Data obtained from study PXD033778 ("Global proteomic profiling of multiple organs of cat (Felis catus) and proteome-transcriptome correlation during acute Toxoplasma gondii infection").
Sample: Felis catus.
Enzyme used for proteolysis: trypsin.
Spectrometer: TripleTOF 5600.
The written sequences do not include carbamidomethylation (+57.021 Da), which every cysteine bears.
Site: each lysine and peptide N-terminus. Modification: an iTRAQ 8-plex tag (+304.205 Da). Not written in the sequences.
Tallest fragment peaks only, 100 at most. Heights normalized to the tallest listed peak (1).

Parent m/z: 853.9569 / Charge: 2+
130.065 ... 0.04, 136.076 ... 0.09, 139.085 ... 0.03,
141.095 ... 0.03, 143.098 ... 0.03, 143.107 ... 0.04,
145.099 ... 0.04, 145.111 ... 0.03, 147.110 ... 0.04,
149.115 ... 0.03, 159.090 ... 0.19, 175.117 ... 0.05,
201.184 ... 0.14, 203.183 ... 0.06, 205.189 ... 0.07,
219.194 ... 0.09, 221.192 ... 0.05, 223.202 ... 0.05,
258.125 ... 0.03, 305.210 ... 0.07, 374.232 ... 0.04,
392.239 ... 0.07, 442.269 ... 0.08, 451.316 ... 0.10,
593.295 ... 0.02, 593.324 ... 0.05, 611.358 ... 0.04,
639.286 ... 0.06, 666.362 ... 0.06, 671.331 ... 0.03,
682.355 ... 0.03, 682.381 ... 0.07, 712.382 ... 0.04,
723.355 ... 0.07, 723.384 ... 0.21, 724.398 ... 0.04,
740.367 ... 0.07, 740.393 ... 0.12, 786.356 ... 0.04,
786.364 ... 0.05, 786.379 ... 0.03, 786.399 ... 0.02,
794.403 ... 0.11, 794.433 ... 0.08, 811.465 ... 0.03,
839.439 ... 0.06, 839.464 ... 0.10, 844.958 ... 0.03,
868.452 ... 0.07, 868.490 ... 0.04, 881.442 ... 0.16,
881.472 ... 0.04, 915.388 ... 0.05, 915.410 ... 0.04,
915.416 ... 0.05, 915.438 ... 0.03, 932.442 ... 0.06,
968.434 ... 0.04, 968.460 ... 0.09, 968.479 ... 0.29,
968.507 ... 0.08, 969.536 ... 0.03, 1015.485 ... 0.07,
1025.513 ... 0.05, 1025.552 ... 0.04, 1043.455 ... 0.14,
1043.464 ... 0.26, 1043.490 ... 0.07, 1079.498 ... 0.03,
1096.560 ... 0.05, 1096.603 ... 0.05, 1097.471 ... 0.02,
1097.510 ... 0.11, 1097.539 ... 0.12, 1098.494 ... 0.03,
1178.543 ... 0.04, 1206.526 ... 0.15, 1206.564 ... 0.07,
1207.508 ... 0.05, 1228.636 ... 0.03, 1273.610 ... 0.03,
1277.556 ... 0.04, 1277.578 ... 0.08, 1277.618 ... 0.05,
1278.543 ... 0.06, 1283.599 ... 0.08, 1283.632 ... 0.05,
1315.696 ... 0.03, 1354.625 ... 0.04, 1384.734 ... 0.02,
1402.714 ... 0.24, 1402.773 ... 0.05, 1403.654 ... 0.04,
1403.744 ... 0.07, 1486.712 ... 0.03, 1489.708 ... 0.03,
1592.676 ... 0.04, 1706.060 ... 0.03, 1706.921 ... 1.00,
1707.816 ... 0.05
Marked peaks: 451.316 (y1 +K), 611.358 (y2 +C), 682.381 (y3 +A), 868.452 (y4 +W), 1228.636 (y8), 1315.696 (y9 +S), 392.239 (b1 +S), 593.324 (b4 +SGG), 740.393 (b5 +F), 839.464 (b6 +V), 1025.552 (b7 +W), 1096.560 (b8 +A), 811.465 (a6), 844.958 (parent-H2O++), 1706.921 (parent), 159.090 (immonium W)
Rank 1: SSGGFVWACK
Posterior probability: 0.90
PTMs: only the fixed ones
Chemical formula: C63[13C]14H119N19[15N]2O20S
Calculated mass: 1705.9071 Da
Error: -4.6 ppm
Matched intensity: 27%
Cleavages seen: 8 of 9
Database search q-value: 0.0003
Taxon: Felis catus
Observed mass: 1705.899 Da
Order not shown by the fragments: none